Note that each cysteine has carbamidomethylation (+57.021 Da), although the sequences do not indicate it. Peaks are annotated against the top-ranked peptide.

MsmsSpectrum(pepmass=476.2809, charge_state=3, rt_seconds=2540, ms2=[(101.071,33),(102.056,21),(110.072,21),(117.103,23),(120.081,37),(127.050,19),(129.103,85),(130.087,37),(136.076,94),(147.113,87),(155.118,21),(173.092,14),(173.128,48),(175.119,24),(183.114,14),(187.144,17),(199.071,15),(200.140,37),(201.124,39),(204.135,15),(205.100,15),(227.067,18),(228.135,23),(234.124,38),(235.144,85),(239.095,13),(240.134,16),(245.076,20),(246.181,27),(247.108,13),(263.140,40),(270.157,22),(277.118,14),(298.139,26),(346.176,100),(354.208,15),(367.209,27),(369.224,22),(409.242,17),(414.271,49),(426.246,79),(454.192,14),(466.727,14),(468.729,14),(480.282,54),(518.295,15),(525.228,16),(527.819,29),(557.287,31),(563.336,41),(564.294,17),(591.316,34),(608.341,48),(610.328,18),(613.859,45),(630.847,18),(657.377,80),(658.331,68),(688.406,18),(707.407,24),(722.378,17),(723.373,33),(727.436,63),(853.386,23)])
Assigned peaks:
147.113  y1+ +K
187.144  y3++ +II
727.436  y7+
527.819  y10++ +AQK
563.336  y11++ +A
613.859  y12++ +T
657.377  y13++ +S
201.124  b2+ +LS
129.103  y1-H2O+
130.087  y1-NH3+
183.114  b2-H2O+
173.128  a2+
101.071  Imm-Q
102.056  Imm-E
Hits:
1. LSTAAQKPAGEIIK 99%
Theoretical neutral mass: 1425.8191 Da
Error: +1.2 ppm
Intensity explained: 30%
Backbone bonds with an ion: 7 of 13
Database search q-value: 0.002
Protein match: Uncharacterized protein (WBGene00098367, A0A2A6C6W1)
Organism: Pristionchus pacificus
Neutral mass: 1425.821 Da
Residues the ladder does not order: A5-K7, P8-E11

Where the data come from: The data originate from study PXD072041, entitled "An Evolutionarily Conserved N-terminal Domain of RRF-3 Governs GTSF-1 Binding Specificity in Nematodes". Species listed for the study: Caenorhabditis briggsae and Pristionchus pacificus. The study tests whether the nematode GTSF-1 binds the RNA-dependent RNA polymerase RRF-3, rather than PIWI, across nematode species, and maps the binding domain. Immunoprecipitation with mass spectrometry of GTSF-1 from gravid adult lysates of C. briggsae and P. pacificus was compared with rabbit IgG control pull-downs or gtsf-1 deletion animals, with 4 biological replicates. The sample: material: whole animals (gravid adults); genotype: wild type; treatment: IgG control (rabbit IgG); time: adult; extract: immunoprecipitation. The digestion used trypsin. Recorded with HCD fragmentation (instrument: Q Exactive Plus).